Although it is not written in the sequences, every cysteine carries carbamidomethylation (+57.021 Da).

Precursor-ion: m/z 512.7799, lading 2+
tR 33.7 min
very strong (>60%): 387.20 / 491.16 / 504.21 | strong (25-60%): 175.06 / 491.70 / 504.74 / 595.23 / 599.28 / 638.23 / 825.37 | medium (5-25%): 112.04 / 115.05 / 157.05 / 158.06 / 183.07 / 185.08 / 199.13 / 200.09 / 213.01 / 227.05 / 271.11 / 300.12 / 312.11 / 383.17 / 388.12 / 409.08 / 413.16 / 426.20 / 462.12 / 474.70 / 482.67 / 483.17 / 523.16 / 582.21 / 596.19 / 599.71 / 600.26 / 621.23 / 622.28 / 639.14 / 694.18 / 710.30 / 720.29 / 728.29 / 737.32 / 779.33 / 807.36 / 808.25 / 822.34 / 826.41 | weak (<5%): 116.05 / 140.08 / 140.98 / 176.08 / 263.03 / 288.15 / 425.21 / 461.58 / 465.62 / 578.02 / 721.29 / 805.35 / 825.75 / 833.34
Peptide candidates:
#1 [Carbamyl]-RPEPDVLR | probable
Modified residues: carbamylation on the N-terminus; Molecular formula: C43H73N15O14; Calculated monoisotopic mass: 1023.5461 Da; Error: -0.9 ppm; Matched intensity: 57%; Bond coverage: 7 of 7; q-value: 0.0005; Precursor neutral mass: 1023.545 Da; Order not fixed by the main ion series: none
Assigned peaks: 157.05 [y(1)-H2O], 158.06 [y(1)-NH3], 175.06 [y(1)], 200.09 [b(1)], 271.11 [y(2)-NH3], 288.15 [y(2)], 300.12 [y(5)(2+)], 387.20 [y(3)], 388.12 [y(3) 13C], 409.08 [b(3)-NH3], 413.16 [y(7)(2+)], 426.20 [b(3)], 504.21 [precursor-H2O(2+)], 504.74 [precursor-NH3(2+)], 523.16 [b(4)], 582.21 [y(5)-NH3], 599.28 [y(5)], 621.23 [b(5)-NH3], 622.28 [b(5)-NH3 13C], 638.23 [b(5)], 639.14 [b(5) 13C], 710.30 [y(6)-H2O], 720.29 [b(6)-NH3], 721.29 [b(6)-NH3 13C], 728.29 [y(6)], 737.32 [b(6)], 807.36 [y(7)-H2O], 822.34 [a(7)], 825.37 [y(7)], 833.34 [b(7)-NH3]

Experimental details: Cleavage enzyme: trypsin. Fragmentation by HCD. MS2 resolution: low (0.5 m/z tolerance).